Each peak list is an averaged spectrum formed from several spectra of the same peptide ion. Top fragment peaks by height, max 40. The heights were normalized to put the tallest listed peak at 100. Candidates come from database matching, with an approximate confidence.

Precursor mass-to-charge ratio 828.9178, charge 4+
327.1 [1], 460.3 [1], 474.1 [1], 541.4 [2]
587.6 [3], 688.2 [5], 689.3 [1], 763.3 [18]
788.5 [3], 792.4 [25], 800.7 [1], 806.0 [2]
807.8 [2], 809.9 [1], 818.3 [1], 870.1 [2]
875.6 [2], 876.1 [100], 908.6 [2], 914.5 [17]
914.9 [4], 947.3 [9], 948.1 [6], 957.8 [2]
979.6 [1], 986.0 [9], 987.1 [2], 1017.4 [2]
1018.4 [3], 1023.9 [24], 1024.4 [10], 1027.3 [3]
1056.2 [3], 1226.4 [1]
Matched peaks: 688.2 b6, 689.3 b6+i, 876.1 y22(3+), 947.3 y24(3+), 957.8 y16(2+), 1023.9 y26(3+), 1027.3 b9
Hits:
  FPNDVDPIETRDWLQAIESVIREEGVER (90%)
Molecular formula: C145H226N40O49
Calculated mass: 3311.6422 Da
Explained intensity: 53%
Backbone bonds with an ion: 5 of 27
Residues whose order the peaks leave open: F1-P2, N3-D4, V5-D6, P7-E9, T10-D12, W13-R28

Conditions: The sample was taken from Escherichia coli. Fragmentation was carried out by CID. Low-resolution MS/MS; allow 0.5 m/z on fragment masses.